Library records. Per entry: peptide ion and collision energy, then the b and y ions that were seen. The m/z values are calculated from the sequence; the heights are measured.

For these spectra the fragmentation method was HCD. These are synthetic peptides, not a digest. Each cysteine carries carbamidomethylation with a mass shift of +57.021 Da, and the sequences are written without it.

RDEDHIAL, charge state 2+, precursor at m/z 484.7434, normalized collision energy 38
```
132.102	5% <y1>
203.139	6% <y2>
272.135	3% <b2>
327.136	42% <b5(2+)>
383.678	2% <b6(2+)>
401.178	4% <b3>
419.196	2% <b7(2+)>
516.205	100% <b4>
653.264	83% <b5>
```

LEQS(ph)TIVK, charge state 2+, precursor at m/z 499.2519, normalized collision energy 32
```
147.113	100% <y1>
243.134	59% <b2>
246.181	43% <y2>
627.311	17% <y5>
755.370	13% <y6>
884.412	12% <y7>
```

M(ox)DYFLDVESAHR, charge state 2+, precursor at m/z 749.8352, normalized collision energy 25
```
175.119	17% <y1>
263.070	54% <b2>
312.178	12% <y2>
383.215	8% <y3>
426.133	100% <b3>
470.247	33% <y4>
537.272	4% <y9(2+)>
573.201	38% <b4>
599.290	46% <y5>
618.804	33% <y10(2+)>
686.285	17% <b5>
698.358	46% <y6>
801.312	17% <b6>
813.385	96% <y7>
900.381	8% <b7>
926.469	88% <y8>
1029.423	4% <b8>
1073.537	71% <y9>
1236.601	21% <y10>
1351.628	4% <y11>
```